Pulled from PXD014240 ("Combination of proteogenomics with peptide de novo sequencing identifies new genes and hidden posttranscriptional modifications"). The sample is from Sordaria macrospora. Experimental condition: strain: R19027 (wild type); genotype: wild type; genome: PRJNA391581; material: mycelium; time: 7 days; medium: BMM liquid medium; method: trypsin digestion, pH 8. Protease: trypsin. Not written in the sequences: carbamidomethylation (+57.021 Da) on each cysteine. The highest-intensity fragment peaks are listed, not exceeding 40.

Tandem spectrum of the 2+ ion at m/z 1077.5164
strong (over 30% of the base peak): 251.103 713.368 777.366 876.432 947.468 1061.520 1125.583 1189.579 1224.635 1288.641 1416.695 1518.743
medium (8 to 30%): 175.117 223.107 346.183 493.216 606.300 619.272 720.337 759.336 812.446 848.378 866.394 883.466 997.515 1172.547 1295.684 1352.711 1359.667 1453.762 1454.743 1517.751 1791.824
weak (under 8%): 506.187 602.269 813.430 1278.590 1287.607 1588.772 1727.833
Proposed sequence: SYIDSATGAVQNAVGNIM(ox)GNR
Assignment confidence: confident, 99%
Alternative assignments: -
Modifications: oxidation on M18
Formula: C88H144N28O33S
Calculated mass: 2153.0171 Da
Error: +0.5 ppm
Matched intensity: 79%
Cleavages seen: 16 of 20
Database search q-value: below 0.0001
Protein match: CsbD-like domain-containing protein (SMACR_07519, A0A8S8ZYG0)
Position in protein: 11-31
Organism: Sordaria macrospora
Neutral mass: 2153.018 Da
Annotation: 777.366 = y7; 1189.579 = y11; 1416.695 = y14; 1061.520 = y10; 713.368 = y7-64; 876.432 = y8; 1288.641 = y12; 947.468 = y9; 1224.635 = y12-64; 251.103 = b2; 997.515 = y10-64; 346.183 = y3; 223.107 = a2; 493.216 = y4; 1172.547 = y11-17; 720.337 = y6; 848.378 = b9-18; 1517.751 = y15; 866.394 = b9; 1359.667 = y13; 883.466 = y9-64; 1295.684 = y13-64; 175.117 = y1; 619.272 = b6-18; 606.300 = y5; 1791.824 = b18-17; 1278.590 = b13; 1588.772 = y16